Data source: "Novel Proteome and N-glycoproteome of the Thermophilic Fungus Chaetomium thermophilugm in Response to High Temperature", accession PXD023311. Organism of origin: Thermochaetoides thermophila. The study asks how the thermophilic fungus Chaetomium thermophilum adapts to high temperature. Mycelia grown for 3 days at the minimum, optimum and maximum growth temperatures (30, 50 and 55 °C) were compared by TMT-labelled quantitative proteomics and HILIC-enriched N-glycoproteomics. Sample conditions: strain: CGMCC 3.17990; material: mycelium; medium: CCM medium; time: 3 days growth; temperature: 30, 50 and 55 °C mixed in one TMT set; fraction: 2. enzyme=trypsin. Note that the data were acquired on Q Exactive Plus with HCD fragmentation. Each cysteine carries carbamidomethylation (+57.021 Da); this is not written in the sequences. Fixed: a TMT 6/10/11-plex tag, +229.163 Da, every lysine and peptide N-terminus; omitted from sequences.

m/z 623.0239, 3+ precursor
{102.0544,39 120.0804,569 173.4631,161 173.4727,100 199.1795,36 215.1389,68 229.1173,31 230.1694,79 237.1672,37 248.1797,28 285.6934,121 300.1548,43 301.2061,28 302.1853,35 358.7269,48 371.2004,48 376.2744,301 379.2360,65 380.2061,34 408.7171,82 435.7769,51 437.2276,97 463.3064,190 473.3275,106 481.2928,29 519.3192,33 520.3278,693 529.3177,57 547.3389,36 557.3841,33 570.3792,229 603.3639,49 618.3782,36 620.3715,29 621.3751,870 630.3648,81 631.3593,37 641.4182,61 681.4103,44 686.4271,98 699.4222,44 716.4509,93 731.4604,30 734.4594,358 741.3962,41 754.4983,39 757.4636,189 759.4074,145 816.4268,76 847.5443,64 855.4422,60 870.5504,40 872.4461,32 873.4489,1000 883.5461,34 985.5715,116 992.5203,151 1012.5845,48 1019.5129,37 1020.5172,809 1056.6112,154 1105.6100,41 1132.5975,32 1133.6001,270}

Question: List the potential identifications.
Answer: AVETEGGFLLTGSK (near certain)

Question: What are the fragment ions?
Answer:
102.0544 Imm-E
120.0804 Imm-F
215.1389 int LT
229.1173 int VE
230.1694 whole tag
301.2061 b1
302.1853 y4-H2O^2
358.7269 y5-H2O^2
376.2744 y1
463.3064 y2
520.3278 y3
529.3177 b3
603.3639 y4-H2O
621.3751 y4
630.3648 b4
716.4509 y5-H2O
734.4594 y5
741.3962 b5-H2O
759.4074 b5
816.4268 b6
847.5443 y6
855.4422 b7-H2O
873.4489 b7
992.5203 a8
1020.5172 b8
1105.6100 a9
1133.6001 b9

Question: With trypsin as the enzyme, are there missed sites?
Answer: No site was missed.

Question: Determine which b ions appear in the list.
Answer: b1, b3, b4, b5, b6, b7, b8 and b9.

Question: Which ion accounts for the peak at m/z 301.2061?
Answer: m/z 301.2061 is due to b1, that is, the first residue (A), charge 1+.

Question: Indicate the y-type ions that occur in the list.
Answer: y1, y2, y3, y4, y5 and y6.